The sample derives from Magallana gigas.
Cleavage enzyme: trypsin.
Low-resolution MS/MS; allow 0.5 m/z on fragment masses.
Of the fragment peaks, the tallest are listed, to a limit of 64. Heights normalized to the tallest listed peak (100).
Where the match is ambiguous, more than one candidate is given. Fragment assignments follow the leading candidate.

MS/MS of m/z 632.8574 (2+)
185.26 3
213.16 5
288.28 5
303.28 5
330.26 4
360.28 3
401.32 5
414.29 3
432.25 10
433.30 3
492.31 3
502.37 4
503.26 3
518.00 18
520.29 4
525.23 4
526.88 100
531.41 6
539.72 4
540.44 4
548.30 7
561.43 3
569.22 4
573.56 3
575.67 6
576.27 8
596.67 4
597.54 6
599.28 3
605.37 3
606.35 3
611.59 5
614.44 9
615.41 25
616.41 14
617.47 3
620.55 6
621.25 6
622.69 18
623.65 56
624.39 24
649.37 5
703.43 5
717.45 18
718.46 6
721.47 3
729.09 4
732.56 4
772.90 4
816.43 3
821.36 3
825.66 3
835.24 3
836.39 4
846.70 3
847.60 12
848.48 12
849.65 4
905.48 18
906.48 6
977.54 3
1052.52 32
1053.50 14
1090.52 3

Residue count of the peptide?
11 residues long.

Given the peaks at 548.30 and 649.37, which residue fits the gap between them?
The peaks are 101.07 apart, matching threonine (T) with residue mass 101.05.

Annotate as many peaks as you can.
  288.28 y2 +LR
  401.32 y3 +L
  502.37 y4 +T
  616.41 y5 +N
  717.45 y6 +T
  848.48 y7 +M
  905.48 y8 +G
  1052.52 y9 +F
  526.88 y9²⁺
  213.16 b2 +LV
  360.28 b3 +F
  548.30 b5 +GM
  649.37 b6 +T
  977.54 b9 +NTL
  1090.52 b10 +L
  518.00 y9-H2O²⁺
  185.26 a2
  520.29 a5
  836.39 a8
  623.65 p-H2O²⁺
  617.47 y5 iso1
  718.46 y6 iso1
  849.65 y7 iso1
  906.48 y8 iso1
  1053.50 y9 iso1

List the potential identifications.
LVFGMTNTLLR (0.99)

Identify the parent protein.
Large ribosomal subunit protein uL10m (A0A8W8IQ18), residues 127 to 137 (other genes whose proteins hold it: 2).

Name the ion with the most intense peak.
That peak, m/z 526.88, is y9²⁺: the last 9 residues (FGMTNTLLR), charge 2+.

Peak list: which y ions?
y2, y3, y4, y5, y6, y7, y8 and y9.